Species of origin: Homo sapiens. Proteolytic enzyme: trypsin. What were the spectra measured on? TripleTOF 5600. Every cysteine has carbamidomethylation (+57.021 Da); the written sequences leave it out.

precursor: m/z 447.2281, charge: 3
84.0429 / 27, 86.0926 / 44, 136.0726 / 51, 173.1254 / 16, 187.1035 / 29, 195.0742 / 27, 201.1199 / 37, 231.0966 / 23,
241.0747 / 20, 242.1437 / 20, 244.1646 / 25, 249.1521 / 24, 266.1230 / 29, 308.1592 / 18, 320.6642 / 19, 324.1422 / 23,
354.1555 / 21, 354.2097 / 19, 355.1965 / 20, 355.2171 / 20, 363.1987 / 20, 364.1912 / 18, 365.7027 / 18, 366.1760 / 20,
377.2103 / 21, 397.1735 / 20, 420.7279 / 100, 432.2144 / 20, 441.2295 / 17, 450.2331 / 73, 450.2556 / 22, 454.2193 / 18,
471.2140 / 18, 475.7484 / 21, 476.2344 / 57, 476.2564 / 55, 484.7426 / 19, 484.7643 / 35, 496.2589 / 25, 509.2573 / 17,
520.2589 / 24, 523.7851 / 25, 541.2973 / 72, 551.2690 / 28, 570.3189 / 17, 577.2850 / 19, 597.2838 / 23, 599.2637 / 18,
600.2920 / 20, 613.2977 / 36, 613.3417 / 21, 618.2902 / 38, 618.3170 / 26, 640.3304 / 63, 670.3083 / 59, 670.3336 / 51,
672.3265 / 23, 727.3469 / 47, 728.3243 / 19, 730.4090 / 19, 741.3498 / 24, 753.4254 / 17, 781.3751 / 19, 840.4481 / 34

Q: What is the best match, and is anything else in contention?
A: {"EELQSLMHQPK": "95%"}

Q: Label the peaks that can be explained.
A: 420.73 is y_7++, 541.30 is y_9++, 640.33 is y_5, 476.23 is y_8-NH3++, 484.76 is y_8++, 840.45 is y_7, 244.16 is y_2, 231.10 is a_2, 597.28 is b_10++, 475.75 is y_8-H2O++, 377.21 is y_6++, 355.20 is y_3-NH3, 320.66 is y_5++, 441.23 is precursor-H2O+++, 753.43 is y_6

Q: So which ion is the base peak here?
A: It is y_7++ at m/z 420.7279: the last 7 residues (SLMHQPK), charge 2+.

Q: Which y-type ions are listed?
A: y2, y5, y6, y7, y8 and y9.

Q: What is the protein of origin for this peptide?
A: Pre-B-cell leukemia transcription factor-interacting protein 1 (PBXIP1, Q96AQ6), residues 294 to 304.